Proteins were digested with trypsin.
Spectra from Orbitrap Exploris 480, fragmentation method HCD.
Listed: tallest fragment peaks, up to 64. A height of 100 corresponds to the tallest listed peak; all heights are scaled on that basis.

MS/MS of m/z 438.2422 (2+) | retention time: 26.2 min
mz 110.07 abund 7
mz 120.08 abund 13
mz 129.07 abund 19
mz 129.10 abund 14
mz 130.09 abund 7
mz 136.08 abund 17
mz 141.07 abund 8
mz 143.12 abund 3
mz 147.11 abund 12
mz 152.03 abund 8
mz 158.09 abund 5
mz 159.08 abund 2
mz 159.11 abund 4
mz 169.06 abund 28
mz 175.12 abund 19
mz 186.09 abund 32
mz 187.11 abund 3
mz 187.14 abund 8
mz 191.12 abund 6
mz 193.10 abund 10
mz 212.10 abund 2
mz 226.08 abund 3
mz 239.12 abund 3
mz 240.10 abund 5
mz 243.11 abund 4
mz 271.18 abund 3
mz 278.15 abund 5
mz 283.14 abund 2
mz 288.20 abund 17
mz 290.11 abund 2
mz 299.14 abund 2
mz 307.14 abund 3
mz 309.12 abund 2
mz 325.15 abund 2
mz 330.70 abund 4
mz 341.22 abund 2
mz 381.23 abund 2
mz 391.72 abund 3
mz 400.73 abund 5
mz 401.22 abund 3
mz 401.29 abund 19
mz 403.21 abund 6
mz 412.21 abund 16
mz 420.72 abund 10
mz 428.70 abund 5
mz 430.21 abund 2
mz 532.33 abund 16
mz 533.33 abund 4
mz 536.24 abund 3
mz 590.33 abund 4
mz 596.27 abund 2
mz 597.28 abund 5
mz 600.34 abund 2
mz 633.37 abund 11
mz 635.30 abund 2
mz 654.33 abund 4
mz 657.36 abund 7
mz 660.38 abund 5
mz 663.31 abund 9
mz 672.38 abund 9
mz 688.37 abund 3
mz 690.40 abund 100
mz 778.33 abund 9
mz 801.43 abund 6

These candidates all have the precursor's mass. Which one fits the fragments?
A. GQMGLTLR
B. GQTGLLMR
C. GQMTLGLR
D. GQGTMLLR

Which one? D, GQGTMLLR.

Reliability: 99%
Peak labels:
* 141.07 = GT-18 internal
* 158.09 = a(2)
* 159.08 = GT internal
* 169.06 = b(2)-17
* 175.12 = y(1)
* 186.09 = b(2)
* 226.08 = b(3)-17
* 243.11 = b(3)
* 271.18 = y(2)-17
* 288.20 = y(2)
* 290.11 = GTM internal
* 400.73 = y(7)-18^2
* 401.22 = y(7)-17^2
* 401.29 = y(3)
* 532.33 = y(4)
* 633.37 = y(5)
* 672.38 = y(6)-18
* 690.40 = y(6)
* 801.43 = y(7)-17